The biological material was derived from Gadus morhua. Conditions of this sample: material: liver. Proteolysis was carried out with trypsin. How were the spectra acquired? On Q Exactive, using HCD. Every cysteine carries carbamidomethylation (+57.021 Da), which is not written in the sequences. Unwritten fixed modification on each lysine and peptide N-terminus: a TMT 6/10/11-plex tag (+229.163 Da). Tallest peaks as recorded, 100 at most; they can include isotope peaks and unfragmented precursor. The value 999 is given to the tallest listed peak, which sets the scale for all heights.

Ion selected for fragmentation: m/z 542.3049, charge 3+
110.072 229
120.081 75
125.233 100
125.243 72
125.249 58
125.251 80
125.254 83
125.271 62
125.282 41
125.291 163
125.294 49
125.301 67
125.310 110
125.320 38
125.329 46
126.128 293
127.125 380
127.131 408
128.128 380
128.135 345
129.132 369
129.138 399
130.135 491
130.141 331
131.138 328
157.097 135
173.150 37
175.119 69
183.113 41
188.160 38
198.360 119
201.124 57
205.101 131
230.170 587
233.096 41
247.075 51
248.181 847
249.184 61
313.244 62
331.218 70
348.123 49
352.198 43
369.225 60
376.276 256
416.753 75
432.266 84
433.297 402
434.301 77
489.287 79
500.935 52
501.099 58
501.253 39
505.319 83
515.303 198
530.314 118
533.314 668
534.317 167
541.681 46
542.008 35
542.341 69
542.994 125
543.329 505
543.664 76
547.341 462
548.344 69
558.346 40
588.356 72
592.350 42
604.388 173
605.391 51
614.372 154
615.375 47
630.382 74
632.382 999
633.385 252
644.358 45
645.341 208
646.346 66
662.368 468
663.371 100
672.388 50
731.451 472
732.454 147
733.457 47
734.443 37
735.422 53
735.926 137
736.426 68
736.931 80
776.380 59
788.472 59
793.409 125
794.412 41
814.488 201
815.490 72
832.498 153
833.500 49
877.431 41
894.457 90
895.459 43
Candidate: TTTVVTMDNGK [99%]
Formula: C63[13C]8H123N15[15N]2O23S | Species: Gadus morhua | Neutral mass: 1623.893 Da
Ion assignments: 126.128 reporter, 127.125 reporter, 127.131 reporter, 128.128 reporter, 128.135 reporter, 129.132 reporter, 129.138 reporter, 130.135 reporter, 130.141 reporter, 131.138 reporter, 183.113 internal TV-H2O, 201.124 internal TV, 205.101 internal TM-CO, 230.170 tag ion, 233.096 internal TM, 247.075 internal MD, 331.218 b1, 348.123 internal TMD, 376.276 y1, 432.266 b2, 433.297 y2, 434.301 y2 isotope, 505.319 a3, 515.303 b3-H2O, 530.314 y3-NH3, 533.314 b3, 534.317 b3 isotope, 547.341 y3, 548.344 y3 isotope, 604.388 a4, 605.391 a4 isotope, 614.372 b4-H2O, 615.375 b4-H2O isotope, 632.382 b4, 633.385 b4 isotope, 644.358 y4-H2O, 645.341 y4-NH3, 646.346 y4-NH3 isotope, 662.368 y4, 663.371 y4 isotope, 731.451 b5, 732.454 b5 isotope, 733.457 b5 2nd isotope, 776.380 y5-NH3, 793.409 y5, 794.412 y5 isotope, 814.488 b6-H2O, 815.490 b6-H2O isotope, 832.498 b6, 833.500 b6 isotope, 877.431 y6-NH3, 894.457 y6, 895.459 y6 isotope